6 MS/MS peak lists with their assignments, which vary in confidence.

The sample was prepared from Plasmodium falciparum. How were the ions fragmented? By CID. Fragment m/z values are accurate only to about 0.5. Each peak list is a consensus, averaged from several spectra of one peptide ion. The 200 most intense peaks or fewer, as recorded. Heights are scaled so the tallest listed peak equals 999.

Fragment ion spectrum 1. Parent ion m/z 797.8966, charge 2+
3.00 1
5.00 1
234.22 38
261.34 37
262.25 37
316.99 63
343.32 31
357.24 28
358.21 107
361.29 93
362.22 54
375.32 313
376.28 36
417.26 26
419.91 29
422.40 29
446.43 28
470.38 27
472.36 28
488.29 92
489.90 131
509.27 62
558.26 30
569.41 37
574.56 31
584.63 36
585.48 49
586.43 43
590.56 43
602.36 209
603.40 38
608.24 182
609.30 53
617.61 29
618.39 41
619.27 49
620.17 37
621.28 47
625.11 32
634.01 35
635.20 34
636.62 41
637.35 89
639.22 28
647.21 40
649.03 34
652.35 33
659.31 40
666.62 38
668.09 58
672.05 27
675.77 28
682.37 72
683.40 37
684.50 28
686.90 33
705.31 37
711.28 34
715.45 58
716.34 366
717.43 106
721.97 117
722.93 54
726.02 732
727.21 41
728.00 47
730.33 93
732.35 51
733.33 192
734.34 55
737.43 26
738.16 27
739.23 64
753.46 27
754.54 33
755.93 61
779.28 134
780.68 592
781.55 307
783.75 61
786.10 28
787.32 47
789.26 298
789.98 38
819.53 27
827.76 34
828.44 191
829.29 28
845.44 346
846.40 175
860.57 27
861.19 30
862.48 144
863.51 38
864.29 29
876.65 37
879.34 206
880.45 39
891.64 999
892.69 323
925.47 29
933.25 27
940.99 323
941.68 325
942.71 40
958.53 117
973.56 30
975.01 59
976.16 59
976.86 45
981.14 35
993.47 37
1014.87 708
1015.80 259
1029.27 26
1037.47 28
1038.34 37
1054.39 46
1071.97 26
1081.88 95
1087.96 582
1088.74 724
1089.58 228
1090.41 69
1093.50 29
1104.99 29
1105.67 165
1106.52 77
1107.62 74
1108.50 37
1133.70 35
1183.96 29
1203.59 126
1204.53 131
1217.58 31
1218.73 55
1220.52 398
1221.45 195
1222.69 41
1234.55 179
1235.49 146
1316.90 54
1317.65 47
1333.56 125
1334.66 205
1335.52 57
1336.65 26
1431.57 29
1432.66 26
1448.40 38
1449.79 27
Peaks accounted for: y3 at 375.32, y4 at 488.29, y5 at 602.36, y6 at 716.34, y7 at 845.44, y8 at 958.53, y9 at 1105.67, y10 at 1234.55, y11 at 1333.56, b3 at 361.29, b5 at 637.35, b7 at 879.34, b8 at 993.47, b10 at 1220.52, b11 at 1334.66, y3-NH3 at 358.21, y7-NH3 at 828.44, y10-NH3 at 1217.58, b5-H2O at 619.27, b6-H2O at 732.35, b6-NH3 at 733.33, b7-NH3 at 862.48, b10-NH3 at 1203.59, b12-NH3 at 1431.57, a2 at 234.22, y3 13C at 376.28, y5 13C at 603.40, y6 13C at 717.43, b6-NH3 13C at 734.34, y7-NH3 13C at 829.29, y7 13C at 846.40, b7-NH3 13C at 863.51, b7 13C at 880.45, y9 13C at 1106.52, b10 13C at 1221.45, y10 13C at 1235.49, b11 13C at 1335.52, b12-NH3 13C at 1432.66
Putative IDs:
1. NFVEFLENNINNK (prob. 99%)
Molecular formula: C71H107N19O23; Calculated monoisotopic mass: 1593.7787 Da

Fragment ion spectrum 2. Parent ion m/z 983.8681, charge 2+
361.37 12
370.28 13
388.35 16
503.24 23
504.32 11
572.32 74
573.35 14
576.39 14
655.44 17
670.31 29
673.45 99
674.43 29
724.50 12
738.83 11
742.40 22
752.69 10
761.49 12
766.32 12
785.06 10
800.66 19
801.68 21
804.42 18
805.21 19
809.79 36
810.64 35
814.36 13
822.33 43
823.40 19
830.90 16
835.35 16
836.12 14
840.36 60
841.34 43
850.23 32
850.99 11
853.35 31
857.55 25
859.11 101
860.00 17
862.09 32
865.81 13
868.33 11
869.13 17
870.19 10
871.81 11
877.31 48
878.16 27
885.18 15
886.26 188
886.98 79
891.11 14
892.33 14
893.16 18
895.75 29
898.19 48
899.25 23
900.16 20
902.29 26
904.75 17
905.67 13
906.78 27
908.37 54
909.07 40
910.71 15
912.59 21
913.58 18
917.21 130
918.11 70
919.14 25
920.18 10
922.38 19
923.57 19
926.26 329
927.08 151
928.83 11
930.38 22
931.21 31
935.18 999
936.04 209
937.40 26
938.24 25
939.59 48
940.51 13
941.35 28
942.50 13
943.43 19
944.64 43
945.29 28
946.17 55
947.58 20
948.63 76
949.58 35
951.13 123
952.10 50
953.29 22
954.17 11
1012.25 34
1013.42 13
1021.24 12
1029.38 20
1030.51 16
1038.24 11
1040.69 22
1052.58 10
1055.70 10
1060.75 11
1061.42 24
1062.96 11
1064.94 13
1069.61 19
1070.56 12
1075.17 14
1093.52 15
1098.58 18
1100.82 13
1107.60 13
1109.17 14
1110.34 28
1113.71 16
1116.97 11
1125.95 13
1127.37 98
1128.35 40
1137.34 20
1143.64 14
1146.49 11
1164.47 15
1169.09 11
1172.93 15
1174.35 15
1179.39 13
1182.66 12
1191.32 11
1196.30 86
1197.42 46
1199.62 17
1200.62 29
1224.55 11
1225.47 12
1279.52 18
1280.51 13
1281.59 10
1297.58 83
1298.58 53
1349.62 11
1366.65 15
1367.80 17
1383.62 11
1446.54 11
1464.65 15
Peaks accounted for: y6 at 673.45, y7 at 840.36, y10 at 1200.62, y11 at 1297.58, y14++ at 859.11, b4 at 503.24, b5 at 670.31, b7 at 898.19, b8 at 1012.25, b9 at 1127.37, y7-H3PO4 at 742.40, y7-H2O at 822.33, y8-H3PO4 at 857.55, y8-H2O at 937.40, b5-H3PO4 at 572.32, b9-H3PO4 at 1029.38, b9-NH3 at 1110.34, b10-H3PO4 at 1196.30, parent-H3PO4++ at 935.18, b5-H3PO4 13C at 573.35, y6 13C at 674.43, b7 13C at 899.25, b8 13C at 1013.42, b9-H3PO4 13C at 1030.51, b9 13C at 1128.35, b10-H3PO4 13C at 1197.42, y11 13C at 1298.58
Putative IDs:
1. SYHDS(+79.97)PMNDS(+79.97)PNTTLK (prob. 95%)
Molecular formula: C75H117N21O35P2S; Calculated monoisotopic mass: 1965.7217 Da

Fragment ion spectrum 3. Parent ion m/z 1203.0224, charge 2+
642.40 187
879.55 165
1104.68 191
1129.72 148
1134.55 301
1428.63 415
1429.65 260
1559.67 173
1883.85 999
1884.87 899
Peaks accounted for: y5 at 642.40, y9 at 1134.55, y11 at 1428.63, y12 at 1559.67, y15 at 1883.85, b8-H3PO4 at 879.55, y11 13C at 1429.65, y15 13C at 1884.87
Putative IDs:
1. NLT(+79.97)LPINMYMNNTYMYNSK (prob. 90%)
Molecular formula: C102H158N25O34PS3; Calculated monoisotopic mass: 2404.0303 Da

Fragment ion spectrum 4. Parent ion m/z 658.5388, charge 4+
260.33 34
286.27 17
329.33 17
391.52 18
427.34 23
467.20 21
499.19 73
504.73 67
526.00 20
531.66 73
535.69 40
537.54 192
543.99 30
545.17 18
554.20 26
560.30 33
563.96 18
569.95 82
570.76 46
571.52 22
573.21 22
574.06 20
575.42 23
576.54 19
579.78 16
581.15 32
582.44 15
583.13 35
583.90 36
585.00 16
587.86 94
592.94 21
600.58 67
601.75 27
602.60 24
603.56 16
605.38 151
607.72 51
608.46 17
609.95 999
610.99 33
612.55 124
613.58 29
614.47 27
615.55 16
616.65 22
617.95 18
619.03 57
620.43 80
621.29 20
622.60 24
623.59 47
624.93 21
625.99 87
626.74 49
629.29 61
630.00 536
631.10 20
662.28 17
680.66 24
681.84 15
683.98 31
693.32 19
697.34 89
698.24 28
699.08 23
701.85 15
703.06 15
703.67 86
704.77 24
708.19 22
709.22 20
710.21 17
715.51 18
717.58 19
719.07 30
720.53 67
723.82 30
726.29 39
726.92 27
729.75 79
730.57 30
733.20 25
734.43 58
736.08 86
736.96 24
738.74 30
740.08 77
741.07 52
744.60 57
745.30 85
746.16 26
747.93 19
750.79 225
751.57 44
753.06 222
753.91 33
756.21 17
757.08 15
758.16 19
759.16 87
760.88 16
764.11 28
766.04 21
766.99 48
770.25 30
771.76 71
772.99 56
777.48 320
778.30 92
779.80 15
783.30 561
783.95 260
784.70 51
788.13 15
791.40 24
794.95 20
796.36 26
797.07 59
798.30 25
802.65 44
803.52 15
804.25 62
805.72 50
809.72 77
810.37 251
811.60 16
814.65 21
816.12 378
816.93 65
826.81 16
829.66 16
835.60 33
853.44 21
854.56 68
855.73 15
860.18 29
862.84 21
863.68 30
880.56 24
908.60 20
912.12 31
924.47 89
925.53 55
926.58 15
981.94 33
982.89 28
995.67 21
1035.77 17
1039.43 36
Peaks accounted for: y2 at 260.33, y13+++ at 569.95, y19+++ at 816.12, b9 at 1039.43, b18+++ at 736.08, y19-H3PO4+++ at 783.30, b8 or b15++ at 924.47
Putative IDs:
1. SVEEHNIDDKS(+79.97)LRDEDNKS(+79.97)IK (prob. 85%)
2. S(+79.97)VEEHNIDDKSLRDEDNKS(+79.97)IK (prob. 10%)
Molecular formula: C101H169N31O47P2; Calculated monoisotopic mass: 2630.1262 Da

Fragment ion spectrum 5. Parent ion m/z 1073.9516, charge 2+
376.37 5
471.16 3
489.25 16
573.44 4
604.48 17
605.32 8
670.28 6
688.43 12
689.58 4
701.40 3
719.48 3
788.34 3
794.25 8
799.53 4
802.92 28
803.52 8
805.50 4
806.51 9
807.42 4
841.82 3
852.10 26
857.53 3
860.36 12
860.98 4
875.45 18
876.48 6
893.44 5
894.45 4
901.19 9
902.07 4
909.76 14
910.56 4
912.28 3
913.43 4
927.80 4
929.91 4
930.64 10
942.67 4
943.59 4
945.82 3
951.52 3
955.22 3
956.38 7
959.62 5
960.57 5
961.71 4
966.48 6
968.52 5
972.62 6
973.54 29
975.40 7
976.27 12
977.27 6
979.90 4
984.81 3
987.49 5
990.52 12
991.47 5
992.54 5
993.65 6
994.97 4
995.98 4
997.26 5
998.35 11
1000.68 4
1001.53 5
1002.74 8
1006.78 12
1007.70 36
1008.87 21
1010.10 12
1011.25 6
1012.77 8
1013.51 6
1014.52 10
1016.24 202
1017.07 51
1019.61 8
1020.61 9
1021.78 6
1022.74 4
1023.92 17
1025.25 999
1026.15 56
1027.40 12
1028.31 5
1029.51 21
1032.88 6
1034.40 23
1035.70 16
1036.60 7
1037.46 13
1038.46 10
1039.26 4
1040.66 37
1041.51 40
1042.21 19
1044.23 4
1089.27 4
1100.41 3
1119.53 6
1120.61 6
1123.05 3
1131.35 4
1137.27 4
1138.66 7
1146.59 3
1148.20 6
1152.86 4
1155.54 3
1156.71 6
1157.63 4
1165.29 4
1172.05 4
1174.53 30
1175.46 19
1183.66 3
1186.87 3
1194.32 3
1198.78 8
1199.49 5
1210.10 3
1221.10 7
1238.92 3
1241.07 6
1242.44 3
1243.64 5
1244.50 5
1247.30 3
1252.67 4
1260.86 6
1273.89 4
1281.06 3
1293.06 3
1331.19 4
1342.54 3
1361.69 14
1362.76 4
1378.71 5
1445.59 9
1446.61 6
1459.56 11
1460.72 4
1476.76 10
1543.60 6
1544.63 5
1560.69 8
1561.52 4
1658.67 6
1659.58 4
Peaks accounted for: y8 at 973.54, y14++ at 852.10, b10 at 1174.53, y14-H3PO4++ at 802.92, b9-H2O at 1041.51, parent-H3PO4++ at 1025.25, b10 13C at 1175.46
Putative IDs:
1. MVVDKDNKEDS(+79.97)SDDINSR (prob. 45%)
2. MVVDKDNKEDSS(+79.97)DDINSR (prob. 45%)

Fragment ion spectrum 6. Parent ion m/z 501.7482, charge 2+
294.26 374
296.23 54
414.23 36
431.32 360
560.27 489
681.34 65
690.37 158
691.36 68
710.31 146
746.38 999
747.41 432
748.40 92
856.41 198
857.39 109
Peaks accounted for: y2 at 294.26, y3 at 431.32, y4 at 560.27, y6 at 746.38, b7 at 856.41, y3-NH3 at 414.23, b3-H2O at 296.23, a6 at 681.34, y6 13C at 747.41, b7 13C at 857.39
Putative IDs:
1. (+28.03)-DLGEEHFK (prob. 99%)
Molecular formula: C45H67N11O15; Calculated monoisotopic mass: 1001.4818 Da